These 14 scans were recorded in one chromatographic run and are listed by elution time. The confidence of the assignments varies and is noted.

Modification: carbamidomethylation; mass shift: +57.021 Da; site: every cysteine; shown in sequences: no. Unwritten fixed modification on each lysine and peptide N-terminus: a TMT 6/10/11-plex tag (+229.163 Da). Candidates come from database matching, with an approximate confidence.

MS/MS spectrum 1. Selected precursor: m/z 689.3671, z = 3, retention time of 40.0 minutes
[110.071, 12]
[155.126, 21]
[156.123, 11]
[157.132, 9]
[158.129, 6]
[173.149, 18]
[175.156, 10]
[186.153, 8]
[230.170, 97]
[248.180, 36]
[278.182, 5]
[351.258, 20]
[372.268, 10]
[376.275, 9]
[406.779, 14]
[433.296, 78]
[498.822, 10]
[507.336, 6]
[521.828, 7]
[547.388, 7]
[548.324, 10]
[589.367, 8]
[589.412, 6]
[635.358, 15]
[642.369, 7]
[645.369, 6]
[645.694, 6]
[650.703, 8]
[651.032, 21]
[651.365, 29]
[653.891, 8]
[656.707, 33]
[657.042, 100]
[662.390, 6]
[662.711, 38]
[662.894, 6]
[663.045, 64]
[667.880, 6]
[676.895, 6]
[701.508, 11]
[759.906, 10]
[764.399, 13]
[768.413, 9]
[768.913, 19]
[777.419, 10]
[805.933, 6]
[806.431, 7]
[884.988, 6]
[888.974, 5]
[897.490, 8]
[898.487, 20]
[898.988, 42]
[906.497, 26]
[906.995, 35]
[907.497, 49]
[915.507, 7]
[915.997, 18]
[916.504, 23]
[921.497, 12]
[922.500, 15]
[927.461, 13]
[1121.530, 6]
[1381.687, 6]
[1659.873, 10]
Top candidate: KRS(ph)QTYESDGK
Estimated confidence: 0.95
Elemental formula: C77[13C]12H148N20[15N]3O30P
Mass error: -0.9 ppm
Protein: Disintegrin and metalloproteinase domain-containing protein 9 (ADAM9, Q13443)
Order not fixed by the main ion series: K1-R2, S3-T5
Assigned peaks: 230.170 (tag ion), 372.268 (b2++), 376.275 (y1), 406.779 (b3-H3PO4++), 433.296 (y2), 548.324 (y3), 635.358 (y4), 656.707 (precursor-H3PO4+++), 764.399 (y5), 768.413 (b9-H3PO4++), 927.461 (y6), 1381.687 (y10-H3PO4)

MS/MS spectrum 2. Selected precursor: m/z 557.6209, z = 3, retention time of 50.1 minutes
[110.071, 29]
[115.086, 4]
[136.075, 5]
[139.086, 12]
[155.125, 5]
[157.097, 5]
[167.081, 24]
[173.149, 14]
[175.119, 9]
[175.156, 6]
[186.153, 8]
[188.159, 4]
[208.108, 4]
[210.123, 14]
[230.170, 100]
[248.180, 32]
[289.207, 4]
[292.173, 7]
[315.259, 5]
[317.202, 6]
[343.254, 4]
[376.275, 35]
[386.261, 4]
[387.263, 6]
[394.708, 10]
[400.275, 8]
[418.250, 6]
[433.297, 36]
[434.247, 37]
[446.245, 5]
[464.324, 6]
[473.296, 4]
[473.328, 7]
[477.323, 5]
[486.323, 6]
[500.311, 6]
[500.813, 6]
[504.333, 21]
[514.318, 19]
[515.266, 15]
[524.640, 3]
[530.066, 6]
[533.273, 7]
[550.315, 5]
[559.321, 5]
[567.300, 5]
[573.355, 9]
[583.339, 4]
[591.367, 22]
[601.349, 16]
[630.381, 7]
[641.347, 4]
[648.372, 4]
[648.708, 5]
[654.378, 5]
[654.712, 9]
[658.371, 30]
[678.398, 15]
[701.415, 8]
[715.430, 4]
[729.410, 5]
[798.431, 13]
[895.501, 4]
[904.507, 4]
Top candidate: LGNSGAS(ph)PSSAGK
Estimated confidence: 0.99
Elemental formula: C61[13C]8H118N17[15N]2O26P
Mass error: -2.0 ppm
Protein: MAX gene-associated protein (MGA, Q8IWI9)
Order not fixed by the main ion series: S7-P8
Assigned peaks: 230.170 (tag ion), 315.259 (a1), 343.254 (b1), 376.275 (y1), 400.275 (b2), 433.297 (y2), 486.323 (a3), 504.333 (y3), 514.318 (b3), 573.355 (y4-H2O), 583.339 (b4-H2O), 591.367 (y4), 601.349 (b4), 630.381 (a5), 641.347 (b5-NH3), 658.371 (b5), 678.398 (y5), 701.415 (a6), 729.410 (b6), 798.431 (b7-H3PO4)

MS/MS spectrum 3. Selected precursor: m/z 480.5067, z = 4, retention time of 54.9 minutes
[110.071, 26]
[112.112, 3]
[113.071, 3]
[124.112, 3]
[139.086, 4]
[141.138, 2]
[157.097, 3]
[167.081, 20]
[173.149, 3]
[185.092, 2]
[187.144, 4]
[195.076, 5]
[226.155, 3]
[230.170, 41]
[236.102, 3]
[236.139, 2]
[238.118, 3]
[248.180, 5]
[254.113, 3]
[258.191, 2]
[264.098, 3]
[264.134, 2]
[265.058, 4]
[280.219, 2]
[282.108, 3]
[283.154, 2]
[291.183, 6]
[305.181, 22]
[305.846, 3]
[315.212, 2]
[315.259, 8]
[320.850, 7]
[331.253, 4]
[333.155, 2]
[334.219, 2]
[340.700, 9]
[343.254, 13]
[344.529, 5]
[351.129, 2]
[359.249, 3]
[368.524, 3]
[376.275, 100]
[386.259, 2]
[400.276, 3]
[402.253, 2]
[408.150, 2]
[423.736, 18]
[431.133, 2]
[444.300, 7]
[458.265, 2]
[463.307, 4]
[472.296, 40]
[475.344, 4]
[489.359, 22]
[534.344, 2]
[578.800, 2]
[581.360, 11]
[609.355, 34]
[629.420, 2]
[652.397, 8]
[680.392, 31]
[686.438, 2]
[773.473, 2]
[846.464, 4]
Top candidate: IEHAPS(ph)PSSGGTLK
Estimated confidence: 0.60
Next best: IEHAPSPSSGGT(ph)LK - 0.35
The doubt is over which residue is modified.
Protein: Cyclin-dependent kinase 13 (CDK13, Q14004)
Assigned peaks, assuming the first: 110.071 (Imm-H), 157.097 (int(PS-CO)), 167.081 (int(PS-H2O)), 185.092 (int(PS)), 230.170 (tag ion), 265.058 (int(PS(ph))), 305.181 (b3++), 315.212 (y4-H2O++), 315.259 (a1), 340.700 (b4++), 343.254 (b1), 359.249 (y1-NH3), 376.275 (y1), 423.736 (b6-H3PO4++), 444.300 (a2), 472.296 (b2), 489.359 (y2), 581.360 (a3), 609.355 (b3), 629.420 (y4-H2O), 652.397 (a4), 680.392 (b4), 686.438 (y5-H2O), 773.473 (y6-H2O), 846.464 (b6-H3PO4)

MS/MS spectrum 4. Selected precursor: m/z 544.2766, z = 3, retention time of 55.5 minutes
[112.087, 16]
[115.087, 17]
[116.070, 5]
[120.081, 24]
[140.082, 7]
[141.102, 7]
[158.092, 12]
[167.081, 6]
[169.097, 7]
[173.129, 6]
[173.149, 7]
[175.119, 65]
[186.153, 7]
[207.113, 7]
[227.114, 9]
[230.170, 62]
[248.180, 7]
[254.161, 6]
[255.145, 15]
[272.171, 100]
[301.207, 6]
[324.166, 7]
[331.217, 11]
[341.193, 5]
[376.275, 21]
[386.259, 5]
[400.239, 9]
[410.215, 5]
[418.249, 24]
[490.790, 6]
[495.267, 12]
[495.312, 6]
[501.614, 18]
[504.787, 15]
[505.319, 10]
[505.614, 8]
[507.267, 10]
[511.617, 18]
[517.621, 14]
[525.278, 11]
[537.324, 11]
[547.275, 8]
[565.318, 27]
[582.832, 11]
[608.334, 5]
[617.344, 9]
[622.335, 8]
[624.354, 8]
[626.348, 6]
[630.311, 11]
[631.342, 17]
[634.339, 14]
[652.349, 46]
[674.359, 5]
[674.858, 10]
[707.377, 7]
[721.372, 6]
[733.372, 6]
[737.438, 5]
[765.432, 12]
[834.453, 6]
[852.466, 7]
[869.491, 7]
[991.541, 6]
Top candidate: TSFSLSRPSS(ph)PR
Estimated confidence: 0.98
Elemental formula: C64[13C]4H113N19[15N]O24P
Mass error: +0.1 ppm
Protein: RNA exonuclease 1 homolog (REXO1, Q8N1G1)
Order not fixed by the main ion series: P8-S10
Assigned peaks: 112.087 (Imm-R-NH3), 120.081 (Imm-F), 158.092 (y1-NH3), 175.119 (y1), 230.170 (tag ion), 254.161 (y2-H2O), 255.145 (y2-NH3), 272.171 (y2), 331.217 (b1), 341.193 (y3-H3PO4), 400.239 (b2-H2O), 418.249 (b2), 504.787 (b7++), 511.617 (precursor-H3PO4+++), 525.278 (y5-H3PO4), 537.324 (a3), 565.318 (b3), 624.354 (a4), 631.342 (b10-H3PO4++), 634.339 (b4-H2O), 652.349 (b4), 737.438 (a5), 765.432 (b5), 834.453 (b6-H2O), 852.466 (b6), 991.541 (b7-NH3)

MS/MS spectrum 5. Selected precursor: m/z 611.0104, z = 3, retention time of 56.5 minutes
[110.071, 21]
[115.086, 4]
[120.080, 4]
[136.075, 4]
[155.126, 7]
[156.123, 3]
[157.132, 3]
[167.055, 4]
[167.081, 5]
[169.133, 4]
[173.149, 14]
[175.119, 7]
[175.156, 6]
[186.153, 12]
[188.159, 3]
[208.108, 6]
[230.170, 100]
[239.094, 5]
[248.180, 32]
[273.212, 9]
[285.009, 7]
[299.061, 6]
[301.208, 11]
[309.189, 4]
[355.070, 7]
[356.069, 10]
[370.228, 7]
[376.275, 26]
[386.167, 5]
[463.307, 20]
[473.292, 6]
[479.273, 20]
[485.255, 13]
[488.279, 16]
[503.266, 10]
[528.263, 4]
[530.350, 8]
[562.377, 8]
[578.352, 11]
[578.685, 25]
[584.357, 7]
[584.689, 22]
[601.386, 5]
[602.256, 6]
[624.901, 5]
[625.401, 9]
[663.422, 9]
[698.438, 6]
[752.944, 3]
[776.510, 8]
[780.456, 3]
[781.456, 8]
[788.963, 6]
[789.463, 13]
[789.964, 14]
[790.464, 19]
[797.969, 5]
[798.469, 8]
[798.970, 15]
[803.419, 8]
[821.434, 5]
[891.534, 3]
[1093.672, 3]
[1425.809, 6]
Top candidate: AS(ph)DKDITVSK
Estimated confidence: 0.99
Elemental formula: C68[13C]12H139N15[15N]3O27P
Mass error: -0.8 ppm
Protein: Nuclear pore complex protein Nup153 (NUP153, P49790)
Order not fixed by the main ion series: S2-D3
Assigned peaks: 230.170 (tag ion), 273.212 (a1), 301.208 (b1), 370.228 (b2-H3PO4), 376.275 (y1), 463.307 (y2), 479.273 (b5-H3PO4++), 485.255 (b3-H3PO4), 528.263 (b5++), 562.377 (y3), 578.352 (precursor-H3PO4+++), 624.901 (y7++), 663.422 (y4), 776.510 (y5), 891.534 (y6)

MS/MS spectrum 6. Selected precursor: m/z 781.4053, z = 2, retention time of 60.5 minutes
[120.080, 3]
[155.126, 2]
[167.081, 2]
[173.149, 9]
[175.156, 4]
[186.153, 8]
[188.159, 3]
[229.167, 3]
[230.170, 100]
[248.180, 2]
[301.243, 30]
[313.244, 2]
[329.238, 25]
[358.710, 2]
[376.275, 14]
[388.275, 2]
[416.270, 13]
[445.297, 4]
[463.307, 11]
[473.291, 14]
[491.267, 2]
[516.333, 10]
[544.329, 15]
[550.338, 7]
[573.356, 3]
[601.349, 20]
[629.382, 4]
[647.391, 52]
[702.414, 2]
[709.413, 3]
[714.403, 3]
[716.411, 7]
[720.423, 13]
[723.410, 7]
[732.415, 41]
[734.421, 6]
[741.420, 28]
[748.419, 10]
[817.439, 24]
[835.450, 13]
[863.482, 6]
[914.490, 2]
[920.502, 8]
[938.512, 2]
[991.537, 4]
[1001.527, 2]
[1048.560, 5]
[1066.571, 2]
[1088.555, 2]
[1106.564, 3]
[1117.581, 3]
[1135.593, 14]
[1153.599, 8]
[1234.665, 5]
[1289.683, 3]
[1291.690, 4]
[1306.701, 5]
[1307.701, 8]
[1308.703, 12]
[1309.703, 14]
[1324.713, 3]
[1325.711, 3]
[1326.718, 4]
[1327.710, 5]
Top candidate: VSGAGFS(ph)PSSK
Estimated confidence: 0.99
Elemental formula: C60[13C]8H111N14[15N]2O23P
Mass error: +0.4 ppm
Protein: 182 kDa tankyrase-1-binding protein (TNKS1BP1, Q9C0C2)
Order not fixed by the main ion series: none
Assigned peaks: 120.080 (Imm-F), 230.170 (tag ion), 301.243 (a1), 329.238 (b1), 358.710 (y5-H3PO4++), 376.275 (y1), 388.275 (a2), 416.270 (b2), 445.297 (a3), 463.307 (y2), 473.291 (b3), 516.333 (a4), 544.329 (b4), 550.338 (y3), 573.356 (a5), 601.349 (b5), 629.382 (y4-H2O), 647.391 (y4), 716.411 (y5-H3PO4), 720.423 (a6), 732.415 (precursor-H3PO4++), 748.419 (b6), 817.439 (b7-H3PO4), 863.482 (y6-H3PO4), 914.490 (b8-H3PO4), 920.502 (y7-H3PO4), 991.537 (y8-H3PO4), 1001.527 (b9-H3PO4), 1048.560 (y9-H3PO4), 1088.555 (b10-H3PO4), 1135.593 (y10-H3PO4)

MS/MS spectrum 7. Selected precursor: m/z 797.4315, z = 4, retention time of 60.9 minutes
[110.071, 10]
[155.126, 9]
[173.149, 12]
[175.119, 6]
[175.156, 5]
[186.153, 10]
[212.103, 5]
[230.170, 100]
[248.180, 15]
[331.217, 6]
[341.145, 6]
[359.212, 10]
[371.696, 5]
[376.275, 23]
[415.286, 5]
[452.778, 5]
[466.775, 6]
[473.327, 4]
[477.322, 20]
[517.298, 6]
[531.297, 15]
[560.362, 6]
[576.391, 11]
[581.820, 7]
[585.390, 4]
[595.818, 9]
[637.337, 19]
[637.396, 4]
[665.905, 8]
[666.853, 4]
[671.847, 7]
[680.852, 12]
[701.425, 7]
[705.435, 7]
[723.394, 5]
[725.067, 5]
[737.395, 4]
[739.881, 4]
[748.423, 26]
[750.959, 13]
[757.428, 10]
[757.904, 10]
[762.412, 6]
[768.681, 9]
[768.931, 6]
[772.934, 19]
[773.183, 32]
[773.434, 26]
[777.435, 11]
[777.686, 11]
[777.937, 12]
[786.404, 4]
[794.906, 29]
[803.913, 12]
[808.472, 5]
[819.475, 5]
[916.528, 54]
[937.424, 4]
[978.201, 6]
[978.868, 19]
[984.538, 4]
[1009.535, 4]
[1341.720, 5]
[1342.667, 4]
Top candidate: ESKEEET(ph)SIDVAGKPNEVTK
Estimated confidence: 0.85
Next best: ESKEEETS(ph)IDVAGKPNEVTK - 0.15
The doubt is over which residue is modified.
Elemental formula: C123[13C]16H233N28[15N]4O49P
Mass error: +2.8 ppm
Protein: Monocarboxylate transporter 1 (SLC16A1, P53985)
Order not fixed by the main ion series: S2-E4, T7-I9
Assigned peaks, assuming the first: 230.170 (tag ion), 331.217 (a1), 341.145 (int(PNE)), 359.212 (b1), 376.275 (y1), 466.775 (b4++), 477.322 (y2), 531.297 (b5++), 576.391 (y3), 585.390 (int(VAGK)), 595.818 (b6++), 637.337 (b7-H3PO4++), 637.396 (y7++), 665.905 (y8++), 680.852 (b8-H3PO4++), 701.425 (y9++), 705.435 (y4), 737.395 (b9-H3PO4++), 750.959 (y10++), 772.934 (precursor-H3PO4++++), 773.183 (precursor-H3PO4++++ 13C), 773.434 (precursor-H3PO4++++ 13C2), 794.906 (b10-H3PO4++), 808.472 (y11++), 819.475 (y5), 916.528 (y6)

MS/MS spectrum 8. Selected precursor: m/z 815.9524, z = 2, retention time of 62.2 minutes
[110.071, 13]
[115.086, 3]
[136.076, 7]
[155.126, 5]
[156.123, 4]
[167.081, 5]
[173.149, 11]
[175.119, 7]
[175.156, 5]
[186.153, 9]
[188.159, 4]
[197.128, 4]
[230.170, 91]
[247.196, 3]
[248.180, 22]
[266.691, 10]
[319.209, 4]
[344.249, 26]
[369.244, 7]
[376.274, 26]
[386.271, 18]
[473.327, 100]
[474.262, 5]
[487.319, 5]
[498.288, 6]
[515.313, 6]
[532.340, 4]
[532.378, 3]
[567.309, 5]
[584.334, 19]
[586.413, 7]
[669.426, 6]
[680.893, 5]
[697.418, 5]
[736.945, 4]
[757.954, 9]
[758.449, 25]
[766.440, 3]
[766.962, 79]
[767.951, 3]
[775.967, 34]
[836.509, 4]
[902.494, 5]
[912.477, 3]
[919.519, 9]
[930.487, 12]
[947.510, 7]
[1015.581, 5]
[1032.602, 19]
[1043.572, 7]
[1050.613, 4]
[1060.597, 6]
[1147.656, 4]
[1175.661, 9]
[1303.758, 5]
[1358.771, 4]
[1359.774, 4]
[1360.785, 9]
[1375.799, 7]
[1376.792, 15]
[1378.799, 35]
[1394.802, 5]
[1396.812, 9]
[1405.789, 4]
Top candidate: RES(ph)LSYIPK
Estimated confidence: 0.95
Elemental formula: C65[13C]8H122N15[15N]2O22P
Mass error: +0.3 ppm
Protein: Pleckstrin homology domain-containing family G member 3 (PLEKHG3, A1L390)
Order not fixed by the main ion series: S3-L4, S5-Y6
Assigned peaks: 136.076 (Imm-Y), 230.170 (tag ion), 376.274 (y1), 386.271 (b1), 473.327 (y2), 474.262 (b6-H3PO4++), 487.319 (a2), 498.288 (b2-NH3), 515.313 (b2), 584.334 (b3-H3PO4), 586.413 (y3), 697.418 (b4-H3PO4), 766.962 (precursor-H3PO4++), 836.509 (y5), 947.510 (b6-H3PO4), 1060.597 (b7-H3PO4), 1147.656 (y8-H3PO4)

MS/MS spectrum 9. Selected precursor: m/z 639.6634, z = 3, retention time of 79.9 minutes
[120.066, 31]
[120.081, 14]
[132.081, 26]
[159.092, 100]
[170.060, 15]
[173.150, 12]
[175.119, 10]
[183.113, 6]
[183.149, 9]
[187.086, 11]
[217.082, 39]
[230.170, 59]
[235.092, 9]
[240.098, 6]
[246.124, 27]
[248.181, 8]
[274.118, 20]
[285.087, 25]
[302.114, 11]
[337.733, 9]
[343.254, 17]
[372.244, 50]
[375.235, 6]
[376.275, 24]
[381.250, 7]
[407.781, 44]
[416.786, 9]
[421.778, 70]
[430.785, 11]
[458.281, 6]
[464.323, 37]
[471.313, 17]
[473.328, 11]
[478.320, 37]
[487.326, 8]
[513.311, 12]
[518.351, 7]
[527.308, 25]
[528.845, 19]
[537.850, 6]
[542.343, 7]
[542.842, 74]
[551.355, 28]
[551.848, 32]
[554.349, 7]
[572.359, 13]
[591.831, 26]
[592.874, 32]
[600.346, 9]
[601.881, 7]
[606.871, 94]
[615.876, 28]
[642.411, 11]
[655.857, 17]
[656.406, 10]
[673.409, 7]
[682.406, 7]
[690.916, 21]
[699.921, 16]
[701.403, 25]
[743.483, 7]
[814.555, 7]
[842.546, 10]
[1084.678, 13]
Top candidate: SKS(ph)VIEQVSWDT
Estimated confidence: 0.85
Next best: S(ph)KSVIEQVSWDT - 0.15
The doubt is over which residue is modified.
Elemental formula: C76[13C]8H136N17[15N]2O29P
Mass error: -0.7 ppm
Protein: Myosin phosphatase Rho-interacting protein (MPRIP, Q6WCQ1)
Order not fixed by the main ion series: S1-K2, S3-I5, V8-W10
Assigned peaks, assuming the first: 120.066 (y1), 159.092 (Imm-W), 217.082 (y2-H2O), 230.170 (tag ion), 235.092 (y2), 246.124 (int(SW-CO)), 274.118 (int(SW)), 302.114 (int(WD)), 337.733 (b2++), 372.244 (b3-H3PO4++), 421.778 (b4-H3PO4++), 478.320 (b5-H3PO4++), 527.308 (b5++), 542.842 (b6-H3PO4++), 591.831 (b6++), 606.871 (b7-H3PO4++), 655.857 (b7++), 656.406 (b8-H3PO4++), 699.921 (b9-H3PO4++), 743.483 (b3-H3PO4), 842.546 (b4-H3PO4), 1084.678 (b6-H3PO4)

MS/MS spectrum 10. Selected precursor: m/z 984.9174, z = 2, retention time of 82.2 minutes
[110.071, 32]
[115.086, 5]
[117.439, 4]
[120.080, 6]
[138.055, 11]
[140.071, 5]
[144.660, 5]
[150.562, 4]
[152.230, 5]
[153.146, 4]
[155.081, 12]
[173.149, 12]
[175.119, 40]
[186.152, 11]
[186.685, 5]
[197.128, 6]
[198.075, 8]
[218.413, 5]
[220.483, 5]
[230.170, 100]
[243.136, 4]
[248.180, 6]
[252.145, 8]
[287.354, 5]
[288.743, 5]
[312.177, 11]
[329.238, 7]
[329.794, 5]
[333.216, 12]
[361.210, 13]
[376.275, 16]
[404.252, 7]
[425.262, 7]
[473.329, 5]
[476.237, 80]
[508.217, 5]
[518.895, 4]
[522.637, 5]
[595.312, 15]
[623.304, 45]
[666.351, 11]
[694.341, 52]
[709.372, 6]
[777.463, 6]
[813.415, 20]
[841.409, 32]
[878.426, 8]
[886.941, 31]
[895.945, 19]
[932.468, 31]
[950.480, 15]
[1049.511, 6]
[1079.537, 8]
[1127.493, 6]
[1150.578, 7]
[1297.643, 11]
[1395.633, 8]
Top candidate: MDFAFPGS(ph)TNS(ph)LHR
Estimated confidence: 0.55
Next best: MDFAFPGS(ph)T(ph)NSLHR - 0.40
The doubt is over which residue is modified.
Protein: Integrin beta-4 (ITGB4, P16144)
Assigned peaks, assuming the first: 110.071 (Imm-H), 120.080 (Imm-F), 155.081 (int(PG)), 175.119 (y1), 230.170 (tag ion), 312.177 (y2), 333.216 (a1), 361.210 (b1), 425.262 (y3), 476.237 (b2), 595.312 (a3), 623.304 (b3), 666.351 (a4), 694.341 (b4), 709.372 (y6-H3PO4), 813.415 (a5), 841.409 (b5)

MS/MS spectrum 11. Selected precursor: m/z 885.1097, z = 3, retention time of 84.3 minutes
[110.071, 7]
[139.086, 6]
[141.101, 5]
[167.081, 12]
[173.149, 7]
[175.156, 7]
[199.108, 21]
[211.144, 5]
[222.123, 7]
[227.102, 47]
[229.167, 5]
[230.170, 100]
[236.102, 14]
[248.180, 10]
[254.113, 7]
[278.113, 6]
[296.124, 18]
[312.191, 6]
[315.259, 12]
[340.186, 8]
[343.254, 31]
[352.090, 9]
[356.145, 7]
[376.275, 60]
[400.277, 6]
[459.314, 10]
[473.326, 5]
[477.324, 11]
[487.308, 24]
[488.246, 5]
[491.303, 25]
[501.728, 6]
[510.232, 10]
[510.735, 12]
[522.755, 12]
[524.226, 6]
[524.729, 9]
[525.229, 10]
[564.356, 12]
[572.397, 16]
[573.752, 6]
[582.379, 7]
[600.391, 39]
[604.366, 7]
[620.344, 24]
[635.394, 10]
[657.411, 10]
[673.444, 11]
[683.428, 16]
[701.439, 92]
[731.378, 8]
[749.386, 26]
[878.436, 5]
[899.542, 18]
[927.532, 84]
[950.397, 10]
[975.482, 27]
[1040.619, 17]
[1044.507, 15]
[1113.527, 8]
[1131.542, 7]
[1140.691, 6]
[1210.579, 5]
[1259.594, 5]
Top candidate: LGSLTPEIVSTPSS(ph)PEEEDK
Estimated confidence: 0.90
Elemental formula: C106[13C]8H188N23[15N]2O44P
Mass error: -4.4 ppm
Protein: UBX domain-containing protein 2B (UBXN2B, Q14CS0)
Order not fixed by the main ion series: P6-E7, V9-S14
Assigned peaks: 199.108 (int(TP)), 227.102 (int(PE)), 230.170 (tag ion), 312.191 (int(LTP)), 315.259 (a1), 340.186 (int(PEI)), 343.254 (b1), 352.090 (int(PSS(ph))), 356.145 (int(PEE)), 376.275 (y1), 400.277 (b2), 459.314 (a3), 487.308 (b3), 488.246 (y6++), 491.303 (y2), 522.755 (y7-H3PO4++), 572.397 (a4), 582.379 (b4-H2O), 600.391 (b4), 620.344 (y3), 673.444 (a5), 683.428 (b5-H2O), 701.439 (b5), 731.378 (y4-H2O), 749.386 (y4), 878.436 (y5), 899.542 (a7), 927.532 (b7), 975.482 (y6), 1040.619 (b8), 1044.507 (y7-H3PO4), 1131.542 (y8-H3PO4)

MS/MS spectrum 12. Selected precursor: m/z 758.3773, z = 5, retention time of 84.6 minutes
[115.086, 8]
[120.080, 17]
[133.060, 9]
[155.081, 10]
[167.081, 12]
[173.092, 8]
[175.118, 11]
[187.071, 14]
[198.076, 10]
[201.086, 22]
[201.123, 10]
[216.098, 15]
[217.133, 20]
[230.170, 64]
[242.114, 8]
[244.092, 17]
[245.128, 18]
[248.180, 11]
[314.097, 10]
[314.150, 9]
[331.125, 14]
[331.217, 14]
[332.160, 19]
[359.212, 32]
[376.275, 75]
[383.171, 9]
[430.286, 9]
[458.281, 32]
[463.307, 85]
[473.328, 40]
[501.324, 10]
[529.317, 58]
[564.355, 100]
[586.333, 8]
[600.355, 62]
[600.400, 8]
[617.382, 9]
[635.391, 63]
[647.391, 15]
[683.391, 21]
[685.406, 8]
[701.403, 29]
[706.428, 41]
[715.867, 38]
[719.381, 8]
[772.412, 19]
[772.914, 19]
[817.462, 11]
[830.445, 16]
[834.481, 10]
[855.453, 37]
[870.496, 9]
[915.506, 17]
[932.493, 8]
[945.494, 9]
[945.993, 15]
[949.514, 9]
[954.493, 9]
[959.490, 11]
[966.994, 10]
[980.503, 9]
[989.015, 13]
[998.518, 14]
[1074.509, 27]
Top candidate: EVAATEEDVTRLPS(ph)PTSPFSSLSQDQAATSK
Estimated confidence: 0.85
Next best: EVAATEEDVTRLPSPTS(ph)PFSSLSQDQAATSK - 0.05
The doubt is over which residue is modified.
Elemental formula: C153[13C]8H262N39[15N]2O61P
Mass error: -2.8 ppm
Protein: LIM domain only protein 7 (LMO7, Q8WWI1)
Order not fixed by the main ion series: V9-R11, P13-Q24
Assigned peaks, assuming the first: 120.080 (Imm-F), 155.081 (int(AT-H2O)), 173.092 (int(AT)), 201.123 (int(VT)), 216.098 (int(SQ)), 217.133 (int(PF-CO)), 230.170 (tag ion), 244.092 (int(QD)), 245.128 (int(PF)), 314.150 (int(SPF-H2O)), 331.125 (int(SQD)), 331.217 (a1), 332.160 (int(SPF)), 359.212 (b1), 376.275 (y1), 430.286 (a2), 458.281 (b2), 463.307 (y2), 501.324 (a3), 529.317 (b3), 564.355 (y3), 600.355 (b4), 617.382 (y4-H2O), 635.391 (y4), 683.391 (b5-H2O), 701.403 (b5), 706.428 (y5), 715.867 (b11++), 772.412 (b12++), 772.914 (b12++ 13C), 817.462 (y6-NH3), 830.445 (b6), 834.481 (y6), 855.453 (b14-H3PO4++), 932.493 (y7-NH3), 949.514 (y7), 954.493 (b16-H3PO4++), 959.490 (b7), 1074.509 (b8)

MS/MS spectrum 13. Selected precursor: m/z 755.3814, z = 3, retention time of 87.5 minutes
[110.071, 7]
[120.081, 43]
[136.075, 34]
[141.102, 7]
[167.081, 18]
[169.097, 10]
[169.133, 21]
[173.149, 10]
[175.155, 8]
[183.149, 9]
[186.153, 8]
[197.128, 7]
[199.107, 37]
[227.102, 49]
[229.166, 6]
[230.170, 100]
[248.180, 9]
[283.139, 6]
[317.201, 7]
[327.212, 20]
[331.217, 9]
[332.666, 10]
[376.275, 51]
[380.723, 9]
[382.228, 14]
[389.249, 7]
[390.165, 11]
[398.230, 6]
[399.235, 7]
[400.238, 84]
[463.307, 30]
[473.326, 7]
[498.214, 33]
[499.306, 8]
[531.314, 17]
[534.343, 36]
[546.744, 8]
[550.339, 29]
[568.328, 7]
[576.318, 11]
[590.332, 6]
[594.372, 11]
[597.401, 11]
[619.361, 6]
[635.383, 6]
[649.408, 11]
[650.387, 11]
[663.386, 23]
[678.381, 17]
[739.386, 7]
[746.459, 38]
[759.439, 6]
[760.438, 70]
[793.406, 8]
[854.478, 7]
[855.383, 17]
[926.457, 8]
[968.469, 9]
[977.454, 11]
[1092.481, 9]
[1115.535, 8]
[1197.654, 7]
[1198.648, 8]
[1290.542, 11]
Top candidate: ST(ph)PPYLFPEYPEASK
Estimated confidence: 0.80
Next best: STPPY(ph)LFPEYPEASK - 0.15
The doubt is over which residue is modified.
Protein: MORC family CW-type zinc finger protein 4 (MORC4, Q8TE76)
Assigned peaks, assuming the first: 120.081 (Imm-F), 136.075 (Imm-Y), 199.107 (int(PE-CO)), 227.102 (int(PE)), 230.170 (tag ion), 317.201 (b1), 376.275 (y1), 380.723 (y5++), 390.165 (int(PEY)), 400.238 (b2-H3PO4), 463.307 (y2), 498.214 (b2), 534.343 (y3), 663.386 (y4), 760.438 (y5), 855.383 (b5), 968.469 (b6), 1115.535 (b7)

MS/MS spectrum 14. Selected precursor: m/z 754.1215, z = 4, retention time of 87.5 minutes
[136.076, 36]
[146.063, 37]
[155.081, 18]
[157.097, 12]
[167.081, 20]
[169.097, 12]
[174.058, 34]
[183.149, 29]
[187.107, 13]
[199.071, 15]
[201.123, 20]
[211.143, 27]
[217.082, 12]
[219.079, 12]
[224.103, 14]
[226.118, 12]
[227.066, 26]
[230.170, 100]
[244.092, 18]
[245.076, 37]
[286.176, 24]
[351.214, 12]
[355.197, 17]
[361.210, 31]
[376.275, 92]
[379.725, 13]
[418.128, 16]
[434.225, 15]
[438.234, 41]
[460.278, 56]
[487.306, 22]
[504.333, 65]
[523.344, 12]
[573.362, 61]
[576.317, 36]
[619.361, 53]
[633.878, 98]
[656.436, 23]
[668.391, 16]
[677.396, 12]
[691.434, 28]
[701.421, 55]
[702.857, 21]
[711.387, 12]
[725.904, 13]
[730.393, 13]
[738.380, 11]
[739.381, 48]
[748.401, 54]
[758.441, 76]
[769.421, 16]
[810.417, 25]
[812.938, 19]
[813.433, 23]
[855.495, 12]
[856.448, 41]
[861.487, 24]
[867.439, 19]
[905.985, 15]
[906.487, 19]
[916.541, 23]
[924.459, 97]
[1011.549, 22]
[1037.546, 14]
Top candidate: MVIQGPSS(ph)PQGEAM(ox)VTDVLEDQK
Estimated confidence: 0.70
Next best: MVIQGPS(ph)SPQGEAM(ox)VTDVLEDQK - 0.20; MVIQGPSSPQGEAM(ox)VT(ph)DVLEDQK - 0.05
The doubt is over which residue is modified.
Protein: TP53-binding protein 1 (TP53BP1, Q12888)
Assigned peaks, assuming the first: 230.170 (tag ion), 361.210 (b1), 376.275 (y1), 460.278 (b2), 487.306 (y2-NH3), 504.333 (y2), 573.362 (b3), 619.361 (y3), 701.421 (b4), 702.857 (y10-H2O++), 730.393 (y4-H2O), 738.380 (y11-H2O++), 748.401 (y4), 758.441 (b5), 855.495 (b6), 861.487 (y5), 1011.549 (b8-H3PO4)

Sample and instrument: Sample: Homo sapiens. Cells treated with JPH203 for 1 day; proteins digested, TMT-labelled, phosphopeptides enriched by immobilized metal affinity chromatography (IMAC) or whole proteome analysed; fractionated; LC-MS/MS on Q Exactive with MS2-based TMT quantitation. Sample details: strain: HuCCT1; material: biliary tract cancer cells; extract: IMAC phosphopeptide enrichment. Cleavage enzyme: trypsin. Data acquired on Q Exactive.